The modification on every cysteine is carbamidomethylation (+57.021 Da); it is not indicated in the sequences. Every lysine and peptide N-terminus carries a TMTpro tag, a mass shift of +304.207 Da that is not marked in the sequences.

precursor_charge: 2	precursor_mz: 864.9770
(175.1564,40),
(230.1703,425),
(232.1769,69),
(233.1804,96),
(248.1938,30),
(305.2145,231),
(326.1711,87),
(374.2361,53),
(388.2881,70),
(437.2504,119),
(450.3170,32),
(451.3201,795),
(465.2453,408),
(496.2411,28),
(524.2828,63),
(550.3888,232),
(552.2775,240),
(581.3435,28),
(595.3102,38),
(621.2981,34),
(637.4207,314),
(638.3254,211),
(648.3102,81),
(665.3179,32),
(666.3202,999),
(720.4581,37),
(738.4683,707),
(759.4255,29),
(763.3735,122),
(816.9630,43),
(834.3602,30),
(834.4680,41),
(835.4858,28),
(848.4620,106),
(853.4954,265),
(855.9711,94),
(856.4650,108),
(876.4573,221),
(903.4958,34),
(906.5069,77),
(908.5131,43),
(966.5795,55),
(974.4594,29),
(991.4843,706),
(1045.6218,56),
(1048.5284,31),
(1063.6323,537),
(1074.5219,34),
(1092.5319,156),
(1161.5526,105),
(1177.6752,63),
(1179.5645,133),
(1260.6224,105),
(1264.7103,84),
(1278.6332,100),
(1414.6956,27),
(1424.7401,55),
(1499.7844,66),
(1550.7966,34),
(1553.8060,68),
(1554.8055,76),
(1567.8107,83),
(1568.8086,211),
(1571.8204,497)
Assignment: CSNPLDTSVK [0.99]
PTMs: only the fixed ones
Molecular formula: C61[13C]14H127N15[15N]4O24S
Monoisotopic mass: 1727.9373 Da
Mass error: +1.2 ppm
Matched intensity: 76%
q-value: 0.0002
Source protein: CTP synthase 1 (CTPS1, P17812)
Residues: 218-227
Taxon: Homo sapiens
Precursor neutral mass: 1727.939 Da
Identified fragments: 451.3201 y1, 550.3888 y2, 637.4207 y3, 738.4683 y4, 853.4954 y5, 966.5795 y6, 1063.6323 y7, 1177.6752 y8, 1264.7103 y9, 465.2453 b1, 552.2775 b2, 666.3202 b3, 763.3735 b4, 876.4573 b5, 991.4843 b6, 1092.5319 b7, 1179.5645 b8, 1278.6332 b9, 720.4581 y4-H2O, 835.4858 y5-H2O, 1045.6218 y7-H2O, 648.3102 b3-H2O, 974.4594 b6-NH3, 1074.5219 b7-H2O, 1161.5526 b8-H2O, 1260.6224 b9-H2O, 437.2504 a1, 524.2828 a2, 638.3254 a3, 848.4620 a5, 855.9711 prec-H2O^2, 856.4650 prec-NH3^2, 326.1711 int. PLD, 305.2145 intact tag

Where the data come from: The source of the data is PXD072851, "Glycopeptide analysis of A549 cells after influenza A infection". Enzyme used for proteolysis: trypsin. For these spectra the fragmentation method was HCD.